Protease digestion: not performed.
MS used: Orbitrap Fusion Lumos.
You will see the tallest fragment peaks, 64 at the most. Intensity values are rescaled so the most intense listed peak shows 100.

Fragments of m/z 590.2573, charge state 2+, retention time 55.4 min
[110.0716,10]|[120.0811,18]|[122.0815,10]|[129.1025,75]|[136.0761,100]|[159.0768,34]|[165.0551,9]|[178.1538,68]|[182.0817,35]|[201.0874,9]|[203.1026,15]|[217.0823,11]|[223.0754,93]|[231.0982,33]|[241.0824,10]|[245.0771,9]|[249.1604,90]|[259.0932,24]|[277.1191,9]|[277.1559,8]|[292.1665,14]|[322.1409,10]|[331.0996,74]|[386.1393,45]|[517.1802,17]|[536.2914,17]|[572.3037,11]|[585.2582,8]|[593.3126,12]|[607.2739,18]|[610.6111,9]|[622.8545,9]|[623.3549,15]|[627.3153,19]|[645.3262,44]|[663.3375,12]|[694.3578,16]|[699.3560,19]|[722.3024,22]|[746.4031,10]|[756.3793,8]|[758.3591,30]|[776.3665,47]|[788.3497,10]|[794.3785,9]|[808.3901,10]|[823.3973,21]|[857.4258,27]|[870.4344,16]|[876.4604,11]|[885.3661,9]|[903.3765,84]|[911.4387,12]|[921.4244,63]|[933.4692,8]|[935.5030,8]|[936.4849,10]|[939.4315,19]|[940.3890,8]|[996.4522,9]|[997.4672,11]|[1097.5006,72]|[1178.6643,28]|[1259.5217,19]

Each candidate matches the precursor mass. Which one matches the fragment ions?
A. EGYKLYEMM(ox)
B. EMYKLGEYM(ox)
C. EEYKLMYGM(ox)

Option C. Ion types: b and y; matched: 0 for A, 0 for B and 8 for C.

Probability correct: 99%
What each peak is: 136.0761 = imm Y, 159.0768 = y2-CH4SO, 223.0754 = y2, 231.0982 = a2, 241.0824 = b2-H2O, 259.0932 = b2, 322.1409 = y3-CH4SO, 386.1393 = y3, 517.1802 = y4, 536.2914 = int(YKLM), 645.3262 = b5-H2O, 663.3375 = b5, 694.3578 = y6-CH4SO, 758.3591 = y6, 776.3665 = b6-H2O, 794.3785 = b6, 857.4258 = y7-CH4SO, 921.4244 = y7, 939.4315 = b7-H2O, 996.4522 = b8-H2O